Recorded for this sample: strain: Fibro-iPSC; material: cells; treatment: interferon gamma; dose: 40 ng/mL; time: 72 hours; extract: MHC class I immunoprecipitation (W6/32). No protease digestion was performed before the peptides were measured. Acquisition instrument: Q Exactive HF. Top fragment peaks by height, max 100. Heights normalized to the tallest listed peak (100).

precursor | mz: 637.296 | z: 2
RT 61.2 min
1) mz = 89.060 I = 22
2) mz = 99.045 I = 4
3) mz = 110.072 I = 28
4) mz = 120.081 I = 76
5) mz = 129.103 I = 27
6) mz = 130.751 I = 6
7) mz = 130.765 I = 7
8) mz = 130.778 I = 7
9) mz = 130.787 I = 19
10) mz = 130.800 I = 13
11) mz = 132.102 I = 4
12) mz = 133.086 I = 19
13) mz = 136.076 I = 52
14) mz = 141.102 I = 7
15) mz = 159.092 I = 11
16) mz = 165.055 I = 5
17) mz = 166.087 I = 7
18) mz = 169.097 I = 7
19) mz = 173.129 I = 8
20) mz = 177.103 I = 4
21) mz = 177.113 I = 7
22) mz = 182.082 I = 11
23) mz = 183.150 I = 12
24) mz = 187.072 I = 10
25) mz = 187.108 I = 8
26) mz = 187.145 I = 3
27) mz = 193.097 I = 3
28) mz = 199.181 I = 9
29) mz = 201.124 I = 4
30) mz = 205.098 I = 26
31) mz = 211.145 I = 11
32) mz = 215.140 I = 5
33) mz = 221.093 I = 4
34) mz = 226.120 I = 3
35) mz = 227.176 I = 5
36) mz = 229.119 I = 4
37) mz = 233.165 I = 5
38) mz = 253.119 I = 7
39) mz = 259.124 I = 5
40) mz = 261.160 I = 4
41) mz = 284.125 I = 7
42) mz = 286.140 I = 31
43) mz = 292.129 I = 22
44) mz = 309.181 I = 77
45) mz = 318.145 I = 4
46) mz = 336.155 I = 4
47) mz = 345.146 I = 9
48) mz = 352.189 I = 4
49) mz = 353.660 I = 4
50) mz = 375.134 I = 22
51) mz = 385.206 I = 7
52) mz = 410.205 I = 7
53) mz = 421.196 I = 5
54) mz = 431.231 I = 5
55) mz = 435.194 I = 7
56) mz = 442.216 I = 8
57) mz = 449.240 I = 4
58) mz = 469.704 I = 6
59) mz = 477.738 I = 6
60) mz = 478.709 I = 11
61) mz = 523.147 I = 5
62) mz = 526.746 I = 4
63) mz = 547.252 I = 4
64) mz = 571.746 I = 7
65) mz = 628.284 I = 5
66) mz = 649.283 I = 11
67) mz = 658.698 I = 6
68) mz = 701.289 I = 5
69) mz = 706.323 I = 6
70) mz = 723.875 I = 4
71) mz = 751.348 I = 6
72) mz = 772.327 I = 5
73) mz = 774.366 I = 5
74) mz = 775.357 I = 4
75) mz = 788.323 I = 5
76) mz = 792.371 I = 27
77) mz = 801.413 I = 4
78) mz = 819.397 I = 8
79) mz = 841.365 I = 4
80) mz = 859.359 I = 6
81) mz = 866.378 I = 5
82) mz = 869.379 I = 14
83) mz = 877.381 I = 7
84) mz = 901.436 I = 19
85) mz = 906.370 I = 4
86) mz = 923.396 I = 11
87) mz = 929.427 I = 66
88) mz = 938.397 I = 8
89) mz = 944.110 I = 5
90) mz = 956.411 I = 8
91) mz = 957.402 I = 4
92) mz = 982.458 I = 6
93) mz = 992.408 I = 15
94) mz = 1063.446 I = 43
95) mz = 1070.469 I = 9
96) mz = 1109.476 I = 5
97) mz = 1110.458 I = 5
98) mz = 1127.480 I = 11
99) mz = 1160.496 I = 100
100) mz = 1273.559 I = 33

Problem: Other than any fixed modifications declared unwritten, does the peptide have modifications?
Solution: No, none to report.

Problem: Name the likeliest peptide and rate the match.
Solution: LPADVEHGYSW [0.99]

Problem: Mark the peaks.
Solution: 110.072 is H immonium | 136.076 is Y immonium | 159.092 is W immonium | 183.150 is a(2) | 205.098 is y(1) | 211.145 is b(2) | 284.125 is int. PAD | 286.140 is int. ADV | 292.129 is y(2) | 410.205 is b(8)(2+) | 571.746 is y(10)-18(2+) | 628.284 is precursor-18(2+) | 819.397 is b(8) | 877.381 is y(7) | 982.458 is b(9) | 992.408 is y(8) | 1063.446 is y(9) | 1160.496 is y(10)

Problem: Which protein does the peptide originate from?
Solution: Transmembrane protein 178A (TMEM178A, Q8NBL3), residues 246 to 256.

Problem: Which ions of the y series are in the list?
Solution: y1, y2, y7, y8, y9 and y10.

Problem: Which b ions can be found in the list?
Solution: b2, b8 and b9.